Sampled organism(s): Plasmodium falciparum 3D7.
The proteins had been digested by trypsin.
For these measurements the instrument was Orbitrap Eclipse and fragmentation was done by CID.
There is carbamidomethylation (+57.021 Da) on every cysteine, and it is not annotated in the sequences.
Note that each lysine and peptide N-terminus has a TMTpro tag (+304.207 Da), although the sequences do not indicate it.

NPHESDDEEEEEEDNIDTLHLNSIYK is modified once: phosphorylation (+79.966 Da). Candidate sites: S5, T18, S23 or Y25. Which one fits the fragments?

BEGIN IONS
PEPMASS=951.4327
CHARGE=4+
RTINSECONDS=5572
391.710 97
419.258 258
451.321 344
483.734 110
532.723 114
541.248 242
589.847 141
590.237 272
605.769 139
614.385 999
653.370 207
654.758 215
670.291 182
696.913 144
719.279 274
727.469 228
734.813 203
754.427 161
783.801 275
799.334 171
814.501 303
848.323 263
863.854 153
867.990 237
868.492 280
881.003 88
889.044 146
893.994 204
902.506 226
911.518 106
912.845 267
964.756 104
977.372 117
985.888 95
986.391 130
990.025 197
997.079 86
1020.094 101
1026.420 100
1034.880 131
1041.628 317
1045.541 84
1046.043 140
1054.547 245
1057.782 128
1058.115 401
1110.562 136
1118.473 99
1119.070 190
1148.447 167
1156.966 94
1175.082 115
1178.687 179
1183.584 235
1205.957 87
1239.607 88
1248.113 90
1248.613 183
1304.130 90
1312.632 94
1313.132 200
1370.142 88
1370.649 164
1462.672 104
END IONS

Compatible with b7++ at 590.237, b9++ at 719.279 and b10++ at 783.801: S5. Not compatible: T18. Modification at S5 explains b10++ at 783.801, y4 at 814.501 and y6 at 1041.628; modification at S23 does not. Supporting ion data: y2 at 614.385, y4 at 814.501 and y6 at 1041.628. Fit: S5, not Y25. The site is S5: NPHES(ph)DDEEEEEEDNIDTLHLNSIYK.

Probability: 0.99
Interpreted peaks:
* 451.321 = y1
* 614.385 = y2
* 727.469 = y3
* 814.501 = y4
* 1041.628 = y6
* 1178.687 = y7
* 589.847 = y7++
* 696.913 = y9++
* 754.427 = y10++
* 867.990 = y12++
* 990.025 = y14++
* 1054.547 = y15++
* 1119.070 = y16++
* 1183.584 = y17++
* 1248.113 = y18++
* 1312.632 = y19++
* 1370.142 = y20++
* 419.258 = b1
* 653.370 = b3
* 391.710 = b4++
* 532.723 = b6++
* 590.237 = b7++
* 654.758 = b8++
* 719.279 = b9++
* 783.801 = b10++
* 848.323 = b11++
* 912.845 = b12++
* 977.372 = b13++
* 1034.880 = b14++
* 1148.447 = b16++
* 1205.957 = b17++
* 997.079 = b22+++
* 911.518 = y5-NH3
* 1045.541 = y15-H2O++
* 1046.043 = y15-NH3++
* 1110.562 = y16-NH3++
* 1175.082 = y17-NH3++
* 1239.607 = y18-NH3++
* 1304.130 = y19-NH3++
* 483.734 = b6-H3PO4++
* 541.248 = b7-H3PO4++
* 605.769 = b8-H3PO4++
* 670.291 = b9-H3PO4++
* 734.813 = b10-H3PO4++
* 799.334 = b11-H3PO4++
* 863.854 = b12-H3PO4++
* 985.888 = b14-H3PO4++
* 1156.966 = b17-H3PO4++
* 868.492 = y12++ isotope
* 986.391 = b14-H3PO4++ isotope
* 1248.613 = y18++ isotope
* 1313.132 = y19++ isotope
* 1370.649 = y20++ isotope